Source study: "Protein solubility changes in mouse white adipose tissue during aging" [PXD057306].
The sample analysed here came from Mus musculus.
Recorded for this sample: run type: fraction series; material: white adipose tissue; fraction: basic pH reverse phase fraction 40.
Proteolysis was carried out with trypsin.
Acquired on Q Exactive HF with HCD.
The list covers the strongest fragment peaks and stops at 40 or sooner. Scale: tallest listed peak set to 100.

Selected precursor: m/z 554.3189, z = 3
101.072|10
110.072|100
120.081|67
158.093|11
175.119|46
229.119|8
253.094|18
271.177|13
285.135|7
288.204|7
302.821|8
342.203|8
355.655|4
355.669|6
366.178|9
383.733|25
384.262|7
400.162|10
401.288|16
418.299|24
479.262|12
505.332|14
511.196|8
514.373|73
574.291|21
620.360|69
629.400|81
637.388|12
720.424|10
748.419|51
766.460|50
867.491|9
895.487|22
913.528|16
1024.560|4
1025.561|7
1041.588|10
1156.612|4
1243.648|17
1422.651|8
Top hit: (tmtpro)-LSDQFHDILIR [99%]
Modifications: a TMTpro tag on the N-terminus
Molecular formula: C69[13C]7H122N18[15N]2O21
Precursor mass error: +4.8 ppm
Cleavages seen: 10 of 10
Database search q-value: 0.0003
Protein: Programmed cell death protein 6 (Pdcd6, P12815)
Location: 126-136
Species: Mus musculus
Measured neutral mass: 1659.935 Da
Identified fragments:
101.072|10 Q immonium
110.072|100 H immonium
120.081|67 F immonium
158.093|11 y1-NH3
175.119|46 y1
229.119|8 internal-DI
253.094|18 internal-HD
271.177|13 y2-NH3
285.135|7 internal-FH
288.204|7 y2
302.821|8 n/a
342.203|8 internal-DIL
355.655|4 n/a
355.669|6 n/a
366.178|9 internal-HDI
383.733|25 y6++
384.262|7 y3-NH3
400.162|10 internal-FHD
401.288|16 y3
418.299|24 b1
479.262|12 internal-HDIL
505.332|14 b2
511.196|8 n/a
514.373|73 y4
574.291|21 b7++
620.360|69 b3
629.400|81 y5
637.388|12 n/a
720.424|10 a4
748.419|51 b4
766.460|50 y6
867.491|9 a5
895.487|22 b5
913.528|16 y7
1024.560|4 y8-NH3
1025.561|7 n/a
1041.588|10 y8
1156.612|4 y9
1243.648|17 y10
1422.651|8 n/a